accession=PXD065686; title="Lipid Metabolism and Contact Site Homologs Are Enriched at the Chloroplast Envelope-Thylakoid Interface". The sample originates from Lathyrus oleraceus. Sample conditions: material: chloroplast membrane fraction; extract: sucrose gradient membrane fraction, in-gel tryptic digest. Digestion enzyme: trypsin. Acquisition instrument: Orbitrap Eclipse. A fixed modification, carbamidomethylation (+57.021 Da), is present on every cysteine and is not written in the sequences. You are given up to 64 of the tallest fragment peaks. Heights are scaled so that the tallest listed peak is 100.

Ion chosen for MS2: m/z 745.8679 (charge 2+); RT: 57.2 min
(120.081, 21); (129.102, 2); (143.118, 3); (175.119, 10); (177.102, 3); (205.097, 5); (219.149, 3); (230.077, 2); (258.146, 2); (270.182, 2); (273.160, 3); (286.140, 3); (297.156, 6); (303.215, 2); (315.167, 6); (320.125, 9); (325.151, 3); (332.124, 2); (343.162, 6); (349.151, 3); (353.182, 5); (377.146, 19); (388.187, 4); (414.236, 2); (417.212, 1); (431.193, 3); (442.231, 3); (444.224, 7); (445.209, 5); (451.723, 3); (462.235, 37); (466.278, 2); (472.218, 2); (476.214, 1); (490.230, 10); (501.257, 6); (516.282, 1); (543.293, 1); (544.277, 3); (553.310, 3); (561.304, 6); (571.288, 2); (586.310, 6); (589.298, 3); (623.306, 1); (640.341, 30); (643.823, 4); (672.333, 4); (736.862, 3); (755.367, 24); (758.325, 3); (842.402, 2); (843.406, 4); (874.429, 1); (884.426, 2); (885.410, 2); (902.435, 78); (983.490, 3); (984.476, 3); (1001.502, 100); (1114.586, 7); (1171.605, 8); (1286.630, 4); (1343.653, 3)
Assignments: y1 +R at 175.119, y2 +K at 303.215, y3 +Y at 466.278, y4 +S at 553.310, y5 +S at 640.341, y6 +D at 755.367, y7 +F at 902.435, y7++ at 451.723, y8 +V at 1001.502, y8++ at 501.257, y9 +I at 1114.586, y10 +G at 1171.605, y10++ at 586.310, y11 +D at 1286.630, y11++ at 643.823, y12 +G at 1343.653, y12++ at 672.333, b2 +FG at 205.097, b3 +D at 320.125, b4 +G at 377.146, b5 +I at 490.230, b6 +V at 589.298, y7-H2O at 884.426, y7-NH3 at 885.410, y8-H2O at 983.490, y8-NH3 at 984.476, b5-H2O at 472.218, b6-H2O at 571.288, a2 at 177.102, a4 at 349.151, a5 at 462.235, a6 at 561.304, prec-H2O++ at 736.862, internal-GDG at 230.077, internal-GIV at 270.182, internal-DGI at 286.140, internal-GDGI at 343.162, immonium F at 120.081
Candidates:
1. FGDGIVFDSSYKR, probability 99%
PTMs: none | Calculated mass: 1489.7201 Da | Intensity explained: 85% | Bond coverage: 12 of 12 | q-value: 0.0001 | Protein match: peptidylprolyl isomerase (KIW84_071420, A0A9D4ZT47) | Measured neutral mass: 1489.721 Da | Residues the ladder does not order: none